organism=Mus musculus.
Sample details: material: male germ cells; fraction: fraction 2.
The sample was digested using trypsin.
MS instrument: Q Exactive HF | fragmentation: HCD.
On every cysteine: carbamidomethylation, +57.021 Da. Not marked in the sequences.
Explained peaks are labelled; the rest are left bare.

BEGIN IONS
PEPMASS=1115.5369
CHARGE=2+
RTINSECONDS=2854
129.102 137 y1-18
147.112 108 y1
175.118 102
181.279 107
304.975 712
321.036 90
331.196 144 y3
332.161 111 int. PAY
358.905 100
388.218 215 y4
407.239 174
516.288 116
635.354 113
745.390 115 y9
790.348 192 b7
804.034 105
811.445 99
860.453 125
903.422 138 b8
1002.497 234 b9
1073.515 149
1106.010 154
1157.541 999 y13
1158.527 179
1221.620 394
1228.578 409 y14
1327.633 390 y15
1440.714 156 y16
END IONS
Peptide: YSPAYAHLVAPGEEGATGAGPSK
Reliability: probable, 90%
Chemical formula: C99H148N26O33 | Precursor mass error: -4.9 ppm | Matched intensity: 55% | Backbone bonds with an ion: 8 of 22 | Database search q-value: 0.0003 | Protein: Peroxisomal targeting signal 1 receptor (Pex5, O09012) | Location: 434-456 | Observed mass: 2229.059 Da